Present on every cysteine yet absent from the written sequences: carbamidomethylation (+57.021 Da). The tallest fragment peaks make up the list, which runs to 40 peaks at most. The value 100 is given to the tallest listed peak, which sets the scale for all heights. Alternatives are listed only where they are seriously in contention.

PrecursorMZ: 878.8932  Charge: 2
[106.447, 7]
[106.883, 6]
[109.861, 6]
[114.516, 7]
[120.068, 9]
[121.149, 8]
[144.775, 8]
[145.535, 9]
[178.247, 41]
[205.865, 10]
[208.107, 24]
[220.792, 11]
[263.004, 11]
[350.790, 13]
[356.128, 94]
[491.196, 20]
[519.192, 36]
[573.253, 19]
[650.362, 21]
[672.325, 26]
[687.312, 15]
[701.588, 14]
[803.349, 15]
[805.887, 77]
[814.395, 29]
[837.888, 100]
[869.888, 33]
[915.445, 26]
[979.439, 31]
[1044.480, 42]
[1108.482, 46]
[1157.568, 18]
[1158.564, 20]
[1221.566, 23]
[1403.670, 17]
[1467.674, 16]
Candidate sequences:
1. QPM(+15.99)YLETAAYGHM(+15.99)GR (confidence 0.90)
Mods: oxidation on M3 and oxidation on M13
Formula: C75H113N21O24S2
Monoisotopic mass: 1755.7709 Da
From protein: S-adenosylmethionine synthase (metK, A0A1P8JIW5)
Protein positions: 375-389
Protein's organism: Prevotella intermedia
Order not fixed by the main ion series: Q1-Y4, T7-Y10, G11-R15
What each peak is:
* 208.107 = b2-H2O
* 356.128 = b3-NH3
* 519.192 = b4-NH3
* 573.253 = y5
* 672.325 = y6-CH4SO
* 814.395 = y8-CH4SO
* 869.888 = precursor-H2O 2+
* 915.445 = y9-CH4SO
* 979.439 = y9
* 1044.480 = y10-CH4SO
* 1108.482 = y10
* 1157.568 = y11-CH4SO
* 1158.564 = y11-CH4SO 13C
* 1221.566 = y11
* 1467.674 = y13-CH4SO

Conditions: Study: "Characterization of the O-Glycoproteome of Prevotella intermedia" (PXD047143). The sample originates from Prevotella intermedia ATCC 25611 = DSM 20706. Prevotella intermedia was fractionated into membrane, soluble, detergent-extracted inner membrane and outer membrane vesicle samples to characterise its O-glycoproteome. Some membrane and vesicle samples were partially deglycosylated with trifluoromethanesulfonic acid. Proteins were separated by SDS-PAGE into 12 gel segments, digested and analysed by LC-MS/MS. Cells lysed and fractionated; SDS-PAGE into 12 gel segments, in-gel trypsin digestion; Dionex UHPLC with Orbitrap Fusion Lumos, FAIMS, HCD/CID/ETD/EThcD. Experimental condition: strain: ATCC 25611. Digestion: trypsin. The instrument used was Orbitrap Fusion Lumos.